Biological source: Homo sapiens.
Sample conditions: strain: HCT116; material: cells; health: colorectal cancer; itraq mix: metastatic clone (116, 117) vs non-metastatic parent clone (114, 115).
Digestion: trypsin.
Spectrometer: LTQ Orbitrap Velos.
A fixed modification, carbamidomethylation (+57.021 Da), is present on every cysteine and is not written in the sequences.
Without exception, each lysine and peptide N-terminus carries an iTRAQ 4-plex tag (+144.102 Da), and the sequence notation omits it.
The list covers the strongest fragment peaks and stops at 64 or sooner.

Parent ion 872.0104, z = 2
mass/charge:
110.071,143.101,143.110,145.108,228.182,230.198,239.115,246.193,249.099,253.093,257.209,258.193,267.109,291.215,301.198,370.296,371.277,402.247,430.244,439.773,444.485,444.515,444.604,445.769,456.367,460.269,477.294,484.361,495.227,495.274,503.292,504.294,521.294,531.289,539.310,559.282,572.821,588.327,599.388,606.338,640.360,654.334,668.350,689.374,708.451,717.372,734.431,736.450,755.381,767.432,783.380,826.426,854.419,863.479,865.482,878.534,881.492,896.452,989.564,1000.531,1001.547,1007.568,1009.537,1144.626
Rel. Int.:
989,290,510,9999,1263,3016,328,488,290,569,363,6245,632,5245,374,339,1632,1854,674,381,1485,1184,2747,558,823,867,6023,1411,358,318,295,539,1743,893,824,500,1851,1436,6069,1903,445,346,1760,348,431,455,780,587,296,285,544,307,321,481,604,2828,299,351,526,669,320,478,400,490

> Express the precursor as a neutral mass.
The neutral mass is 1742.006 Da, from (m/z − 1.00728) × 2.

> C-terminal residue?
It is lysine (K).

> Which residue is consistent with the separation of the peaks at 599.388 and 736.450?
The observed gap, 137.062, agrees with the residue mass of histidine (H), 137.059.

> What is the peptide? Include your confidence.
ILLDHEKEWK (99%)

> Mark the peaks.
110.071: immonium H, 145.108: intact tag, 230.198: a1, 239.115: HE-CO internal, 249.099: HE-H2O internal, 253.093: DH internal, 258.193: b1, 267.109: HE internal, 291.215: y1, 371.277: b2, 402.247: EK internal, 456.367: a3, 460.269: y2-NH3, 477.294: y2, 484.361: b3, 495.227: LDHE internal, 504.294: y5++, 521.294: HEK-H2O internal, 531.289: EKE internal, 539.310: HEK internal, 572.821: y6++, 588.327: y3-H2O, 599.388: b4, 606.338: y3, 654.334: DHEK internal, 668.350: HEKE internal, 708.451: a5, 717.372: EKEW internal, 736.450: b5, 865.482: b6, 878.534: y4, 989.564: y5-H2O, 1007.568: y5, 1144.626: y6

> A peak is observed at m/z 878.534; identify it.
Ion y4 is the peak at m/z 878.534: the last 4 residues (KEWK), charge 1+.

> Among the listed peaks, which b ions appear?
b1, b2, b3, b4, b5 and b6.

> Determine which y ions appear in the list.
y1, y2, y3, y4, y5 and y6.